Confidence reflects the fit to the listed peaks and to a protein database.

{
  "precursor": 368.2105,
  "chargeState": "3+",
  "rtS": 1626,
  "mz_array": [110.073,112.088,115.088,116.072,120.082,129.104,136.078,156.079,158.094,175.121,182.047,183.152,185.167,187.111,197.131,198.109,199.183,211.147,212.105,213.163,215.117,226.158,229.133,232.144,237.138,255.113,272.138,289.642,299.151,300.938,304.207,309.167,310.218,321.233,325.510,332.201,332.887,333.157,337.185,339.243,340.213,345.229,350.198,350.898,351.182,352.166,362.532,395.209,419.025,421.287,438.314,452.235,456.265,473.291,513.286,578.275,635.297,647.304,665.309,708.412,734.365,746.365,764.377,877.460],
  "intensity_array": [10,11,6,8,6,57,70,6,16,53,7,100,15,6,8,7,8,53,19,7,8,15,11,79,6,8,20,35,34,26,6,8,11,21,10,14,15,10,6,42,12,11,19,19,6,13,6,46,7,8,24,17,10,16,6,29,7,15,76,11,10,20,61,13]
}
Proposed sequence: KPIVSGS(-h2o)GYGR
Assignment confidence: moderate, 80%
Other possibilities: KPIVS(-h2o)GSGYGR - very low, 5%
The site of the modification is ambiguous.
Observed mass: 1101.610 Da
Annotated peaks for the first candidate:
  112.088 imm(R-NH3)
  136.078 imm(Y)
  158.094 y1-NH3
  175.121 y1
  185.167 int. IV-CO
  187.111 int. VS
  198.109 y3²⁺
  211.147 b4-NH3²⁺
  213.163 int. IV
  215.117 y2-NH3
  226.158 b2
  232.144 y2
  289.642 y6²⁺
  310.218 int. PIV
  321.233 b3-H2O
  325.510 y10³⁺
  333.157 y7²⁺
  339.243 b3
  362.532 prec-NH3³⁺
  395.209 y3
  421.287 b4-NH3
  438.314 b4
  452.235 y4
  578.275 y6
  647.304 y7-H2O
  665.309 y7
  708.412 b8
  746.365 y8-H2O
  764.377 y8
  877.460 y9

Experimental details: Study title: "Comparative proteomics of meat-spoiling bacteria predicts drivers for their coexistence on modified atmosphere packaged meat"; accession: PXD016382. Sample details: material: bacterial cells; medium: meat simulation medium; time: exponential growth phase. Enzymatic digestion was performed using trypsin. MS instrument: Q Exactive HF-X | fragmentation: HCD.